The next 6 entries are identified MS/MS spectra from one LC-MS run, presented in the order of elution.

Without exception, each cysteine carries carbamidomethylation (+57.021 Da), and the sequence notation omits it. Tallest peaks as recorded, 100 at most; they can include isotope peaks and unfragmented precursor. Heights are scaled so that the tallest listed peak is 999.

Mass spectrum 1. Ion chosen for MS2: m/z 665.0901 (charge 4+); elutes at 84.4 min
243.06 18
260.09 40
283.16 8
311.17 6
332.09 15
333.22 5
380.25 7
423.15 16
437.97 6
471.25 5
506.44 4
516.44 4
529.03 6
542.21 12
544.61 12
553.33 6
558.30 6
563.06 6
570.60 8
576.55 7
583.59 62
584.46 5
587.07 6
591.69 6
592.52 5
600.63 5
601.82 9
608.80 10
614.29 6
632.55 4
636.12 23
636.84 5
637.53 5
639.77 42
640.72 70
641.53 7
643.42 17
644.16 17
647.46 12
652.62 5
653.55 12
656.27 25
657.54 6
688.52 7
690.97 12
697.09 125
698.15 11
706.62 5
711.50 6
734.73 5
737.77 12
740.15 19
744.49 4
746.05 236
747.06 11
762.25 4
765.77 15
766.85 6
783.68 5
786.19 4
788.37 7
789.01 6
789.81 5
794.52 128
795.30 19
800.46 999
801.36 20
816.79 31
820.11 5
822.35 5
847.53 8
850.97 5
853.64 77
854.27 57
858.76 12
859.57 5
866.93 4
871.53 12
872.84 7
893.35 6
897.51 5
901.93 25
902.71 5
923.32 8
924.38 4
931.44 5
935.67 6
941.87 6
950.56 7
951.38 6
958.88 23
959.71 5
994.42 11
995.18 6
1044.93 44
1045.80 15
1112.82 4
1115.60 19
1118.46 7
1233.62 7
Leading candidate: VCYFTANGITHIDYKDTELLKR 99%
Modified residues: only the fixed ones | Chemical formula: C119H185N31O36S | Organism: Staphylococcus aureus
Explained peaks: 800.46 y20+++, 746.05 y19+++, 794.52 y20-H2O+++ or y20-NH3+++, 697.09 y18+++ or y11++, 853.64 y21+++, 640.72 y10++, 583.59 y9++, 1044.93 y18++, 260.09 b2, 816.79 y13++, 901.93 y15++, 958.88 y16++

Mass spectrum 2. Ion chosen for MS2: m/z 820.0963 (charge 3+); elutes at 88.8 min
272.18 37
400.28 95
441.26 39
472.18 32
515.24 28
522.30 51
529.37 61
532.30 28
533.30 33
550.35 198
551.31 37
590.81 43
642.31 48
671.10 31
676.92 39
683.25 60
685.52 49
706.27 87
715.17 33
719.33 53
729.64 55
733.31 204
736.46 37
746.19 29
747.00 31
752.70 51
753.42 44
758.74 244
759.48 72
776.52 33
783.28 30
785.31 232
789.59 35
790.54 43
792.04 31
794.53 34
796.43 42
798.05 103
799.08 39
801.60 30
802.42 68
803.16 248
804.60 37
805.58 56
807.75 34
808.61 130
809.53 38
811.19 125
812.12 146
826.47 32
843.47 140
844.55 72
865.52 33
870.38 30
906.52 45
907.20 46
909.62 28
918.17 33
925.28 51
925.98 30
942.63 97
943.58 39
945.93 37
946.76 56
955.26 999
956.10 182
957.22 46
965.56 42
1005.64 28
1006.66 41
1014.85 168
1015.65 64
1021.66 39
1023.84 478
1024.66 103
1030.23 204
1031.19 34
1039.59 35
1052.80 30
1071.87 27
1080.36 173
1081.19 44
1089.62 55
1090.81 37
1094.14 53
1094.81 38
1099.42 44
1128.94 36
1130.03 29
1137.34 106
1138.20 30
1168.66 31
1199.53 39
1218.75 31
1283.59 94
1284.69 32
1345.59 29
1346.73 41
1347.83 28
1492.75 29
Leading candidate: GKNIHPTYSLEEFVNSLEKPR 99%
Modified residues: none | Chemical formula: C110H172N30O34 | Organism: Staphylococcus aureus
Explained peaks: 955.26 y16++, 1023.84 y17++, 758.74 y19+++ or b13++, 1030.23 b18++, 550.35 b5, 1080.36 y18++, 1014.85 y17-H2O++ or y17-NH3++, 843.47 y7, 808.61 b14++, 1137.34 y19++, 942.63 y8, 400.28 y3, 844.55 y7 isotope, 529.37 y4, 1089.62 y9, 1094.14 b19++, 685.52 b12++, 642.31 y5, 906.52 y15++, 965.56 b17++, 943.58 y8 isotope, 551.31 b5 isotope, 1090.81 y9 isotope, 865.52 b15++, 1218.75 y10, 532.30 b5-H2O

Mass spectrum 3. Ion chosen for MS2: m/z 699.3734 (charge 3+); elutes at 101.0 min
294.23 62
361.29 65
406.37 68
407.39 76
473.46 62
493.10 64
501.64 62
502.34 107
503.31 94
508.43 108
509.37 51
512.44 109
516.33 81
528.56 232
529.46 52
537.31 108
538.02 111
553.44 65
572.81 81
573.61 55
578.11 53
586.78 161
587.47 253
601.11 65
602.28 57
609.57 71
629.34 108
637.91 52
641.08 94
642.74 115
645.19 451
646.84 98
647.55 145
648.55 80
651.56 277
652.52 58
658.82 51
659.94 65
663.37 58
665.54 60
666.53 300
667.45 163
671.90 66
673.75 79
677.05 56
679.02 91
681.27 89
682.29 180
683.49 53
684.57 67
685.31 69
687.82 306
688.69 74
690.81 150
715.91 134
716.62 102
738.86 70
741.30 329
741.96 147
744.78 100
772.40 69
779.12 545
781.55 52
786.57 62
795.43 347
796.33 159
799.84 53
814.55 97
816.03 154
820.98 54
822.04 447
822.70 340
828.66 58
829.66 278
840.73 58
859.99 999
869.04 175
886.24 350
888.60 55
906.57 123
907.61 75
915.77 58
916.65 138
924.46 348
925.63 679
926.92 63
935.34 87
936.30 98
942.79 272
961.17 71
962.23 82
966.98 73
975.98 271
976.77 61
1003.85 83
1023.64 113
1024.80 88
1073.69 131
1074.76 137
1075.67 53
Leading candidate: RLFVIGGGDSAVEEGTFLTK 99%
Modified residues: none | Chemical formula: C94H150N24O30 | Organism: Staphylococcus aureus
Explained peaks: 924.46 y8, 795.43 y7, 666.53 y6, 651.56 b13++, 975.98 b19++, 667.45 y6 isotope, 586.78 b12++, 796.33 y7 isotope, 715.91 b14++, 1073.69 b11, 1023.64 y9, 512.44 y9++, 537.31 b11++, 508.43 y4, 629.34 b5, 744.78 b15++, 1024.80 y9 isotope, 516.33 b4, 361.29 y3

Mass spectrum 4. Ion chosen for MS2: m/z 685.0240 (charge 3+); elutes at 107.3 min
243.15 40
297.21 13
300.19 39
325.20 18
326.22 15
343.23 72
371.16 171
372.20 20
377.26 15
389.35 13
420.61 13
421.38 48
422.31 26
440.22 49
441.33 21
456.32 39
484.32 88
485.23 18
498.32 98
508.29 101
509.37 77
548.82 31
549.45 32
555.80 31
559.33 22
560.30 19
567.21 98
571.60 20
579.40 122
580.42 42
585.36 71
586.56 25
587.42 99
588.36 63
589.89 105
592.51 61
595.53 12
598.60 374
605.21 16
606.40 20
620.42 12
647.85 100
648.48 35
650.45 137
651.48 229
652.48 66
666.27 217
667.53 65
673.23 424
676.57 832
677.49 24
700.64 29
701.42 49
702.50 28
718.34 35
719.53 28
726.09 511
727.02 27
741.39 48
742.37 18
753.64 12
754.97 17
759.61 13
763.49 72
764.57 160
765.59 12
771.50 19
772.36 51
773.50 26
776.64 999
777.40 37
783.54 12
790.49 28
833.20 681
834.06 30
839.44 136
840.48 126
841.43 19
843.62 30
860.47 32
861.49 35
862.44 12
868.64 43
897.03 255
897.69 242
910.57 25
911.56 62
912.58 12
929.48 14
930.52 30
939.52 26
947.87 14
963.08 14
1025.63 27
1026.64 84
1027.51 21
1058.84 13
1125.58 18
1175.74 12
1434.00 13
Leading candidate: EMGALTVGVVTRPFSFEGR 99%
Modified residues: none | Chemical formula: C91H145N25O27S
Explained peaks: 776.64 y14++, 676.57 y12++, 833.20 y15++, 726.09 y13++, 598.60 y10++ or y17+++, 897.03 y17++, 371.16 b4-H2O, 764.57 b15-H2O++, 839.44 y7, 579.40 y16+++, 508.29 y4, 498.32 y8++, 484.32 b5-H2O or y13+++, 343.23 y3-H2O, 585.36 b6-H2O, 911.56 b17++, 741.39 b8-H2O, 868.64 y16++, 243.15 b2-H2O, 300.19 b3-H2O, 548.82 y9++, 939.52 b10-H2O, 586.56 b6-H2O isotope, 372.20 b4-H2O isotope

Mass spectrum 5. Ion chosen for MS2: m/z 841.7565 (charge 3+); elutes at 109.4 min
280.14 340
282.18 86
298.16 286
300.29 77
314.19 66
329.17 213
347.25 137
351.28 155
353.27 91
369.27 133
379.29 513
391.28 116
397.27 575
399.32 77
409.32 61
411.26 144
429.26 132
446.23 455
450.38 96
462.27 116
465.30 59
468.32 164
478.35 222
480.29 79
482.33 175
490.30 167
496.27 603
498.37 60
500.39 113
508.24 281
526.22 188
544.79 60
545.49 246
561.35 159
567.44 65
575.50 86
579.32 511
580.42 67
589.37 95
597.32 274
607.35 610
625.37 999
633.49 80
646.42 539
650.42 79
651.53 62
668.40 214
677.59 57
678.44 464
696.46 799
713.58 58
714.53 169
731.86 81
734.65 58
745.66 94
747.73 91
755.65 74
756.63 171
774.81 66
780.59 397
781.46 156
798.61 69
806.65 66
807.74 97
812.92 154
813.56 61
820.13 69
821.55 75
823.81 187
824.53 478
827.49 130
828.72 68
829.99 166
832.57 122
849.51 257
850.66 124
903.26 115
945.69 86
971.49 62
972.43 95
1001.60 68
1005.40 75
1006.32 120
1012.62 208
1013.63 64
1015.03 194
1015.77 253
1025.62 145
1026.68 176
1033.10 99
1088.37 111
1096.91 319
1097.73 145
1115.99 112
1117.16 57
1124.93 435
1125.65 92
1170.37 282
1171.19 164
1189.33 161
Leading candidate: SPFYSHLITLTNHYPFTLDEK 95%
Modified residues: none | Chemical formula: C119H171N27O34 | Organism: Staphylococcus aureus
Explained peaks: 1124.93 b19++, 780.59 y19+++, 1096.91 y18++, 1170.37 y19++, 849.51 y7, 1012.62 y8, 1015.03 y17++, 756.63 b13++, 1189.33 b20++, 850.66 y7 isotope, 391.28 y3, 903.26 y15++, 575.50 y9++, 1001.60 b17-H2O++, 314.19 b3-H2O, 1013.63 y8 isotope, 971.49 y16++

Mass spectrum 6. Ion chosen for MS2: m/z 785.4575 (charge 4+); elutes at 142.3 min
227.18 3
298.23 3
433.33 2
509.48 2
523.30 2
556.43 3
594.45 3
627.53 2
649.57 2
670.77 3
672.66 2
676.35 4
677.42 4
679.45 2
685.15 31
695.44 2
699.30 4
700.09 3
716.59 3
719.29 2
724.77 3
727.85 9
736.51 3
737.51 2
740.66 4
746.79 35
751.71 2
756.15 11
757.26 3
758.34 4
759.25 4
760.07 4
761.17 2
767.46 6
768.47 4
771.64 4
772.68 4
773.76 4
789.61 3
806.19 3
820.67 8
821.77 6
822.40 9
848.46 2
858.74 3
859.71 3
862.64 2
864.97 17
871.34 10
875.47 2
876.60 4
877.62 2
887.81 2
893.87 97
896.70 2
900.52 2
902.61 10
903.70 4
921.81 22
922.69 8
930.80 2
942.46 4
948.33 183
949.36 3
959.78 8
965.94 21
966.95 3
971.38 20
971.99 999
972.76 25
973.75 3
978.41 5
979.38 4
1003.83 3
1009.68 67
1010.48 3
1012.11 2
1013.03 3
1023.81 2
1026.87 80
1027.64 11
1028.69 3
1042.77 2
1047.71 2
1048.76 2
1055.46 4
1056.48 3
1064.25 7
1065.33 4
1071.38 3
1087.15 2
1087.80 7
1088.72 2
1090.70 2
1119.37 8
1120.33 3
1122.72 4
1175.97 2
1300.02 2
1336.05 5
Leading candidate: LLAYSQLLGKPITTELTAEALKDIIQAPK 90%
Modified residues: none | Chemical formula: C144H244N34O43 | Organism: Staphylococcus aureus
Explained peaks: 971.99 y27+++, 948.33 y26+++, 893.87 y25+++ or b25-H2O+++, 1026.87 y19++, 1009.68 y28+++, 746.79 y21+++, 685.15 y19+++, 921.81 y17++

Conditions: Source species: Staphylococcus aureus subsp. aureus str. Newman. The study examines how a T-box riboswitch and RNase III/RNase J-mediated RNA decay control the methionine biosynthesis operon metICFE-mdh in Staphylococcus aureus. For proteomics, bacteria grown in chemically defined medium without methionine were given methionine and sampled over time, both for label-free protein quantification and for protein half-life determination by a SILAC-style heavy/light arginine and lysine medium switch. Sample details: strain: Newman; material: cells; medium: chemically defined medium without methionine; treatment: methionine addition after methionine deprivation; dose: 10 mM methionine; time: 240 min after methionine addition; method: Orbitrap Elite, label-free. The proteins had been digested by trypsin. Fragmentation: CID. Fragment masses are of low resolution, good to about 0.5 m/z.